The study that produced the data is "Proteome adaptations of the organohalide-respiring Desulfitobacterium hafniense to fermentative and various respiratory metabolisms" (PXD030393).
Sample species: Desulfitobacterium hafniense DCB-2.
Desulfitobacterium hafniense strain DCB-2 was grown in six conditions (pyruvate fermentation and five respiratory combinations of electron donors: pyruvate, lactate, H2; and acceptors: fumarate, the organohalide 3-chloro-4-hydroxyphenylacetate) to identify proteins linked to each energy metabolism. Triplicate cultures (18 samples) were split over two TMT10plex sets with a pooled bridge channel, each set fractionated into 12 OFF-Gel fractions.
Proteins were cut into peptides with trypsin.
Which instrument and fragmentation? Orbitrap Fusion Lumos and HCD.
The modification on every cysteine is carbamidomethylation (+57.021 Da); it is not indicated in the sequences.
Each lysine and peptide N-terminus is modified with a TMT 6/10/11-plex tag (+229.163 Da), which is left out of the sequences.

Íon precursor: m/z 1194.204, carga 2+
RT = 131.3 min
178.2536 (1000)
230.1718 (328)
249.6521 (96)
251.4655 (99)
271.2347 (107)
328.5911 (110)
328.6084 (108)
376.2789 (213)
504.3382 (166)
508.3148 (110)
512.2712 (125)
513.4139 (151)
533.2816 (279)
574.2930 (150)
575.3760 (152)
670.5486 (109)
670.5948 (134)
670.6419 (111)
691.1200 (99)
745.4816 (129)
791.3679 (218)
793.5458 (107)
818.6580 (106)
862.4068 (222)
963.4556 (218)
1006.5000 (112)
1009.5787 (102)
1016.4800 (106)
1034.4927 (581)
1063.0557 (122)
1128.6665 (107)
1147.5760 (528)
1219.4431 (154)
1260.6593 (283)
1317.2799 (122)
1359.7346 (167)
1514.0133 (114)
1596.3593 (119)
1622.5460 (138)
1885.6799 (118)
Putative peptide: STDEEATALLVVALAVAQK
Confidence: secure, 99%
Elemental formula: C100[13C]8H185N23[15N]2O34; Cleavages seen: 12 of 18; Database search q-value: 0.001; Protein match: Uncharacterized protein (Dhaf_3280, B8G2E8); Residues: 100-118; Taxon: Desulfitobacterium hafniense; Measured neutral mass: 2386.393 Da; Order not fixed by the main ion series: S1-D3, V12-L14, A15-V16
Peak identities: 230.1718 (cleaved tag), 376.2789 (y1), 504.3382 (y2), 533.2816 (b3), 575.3760 (y3), 745.4816 (y5), 791.3679 (b5), 862.4068 (b6), 963.4556 (b7), 1006.5000 (a8), 1016.4800 (b8-H2O), 1034.4927 (b8), 1147.5760 (b9), 1260.6593 (b10), 1359.7346 (b11)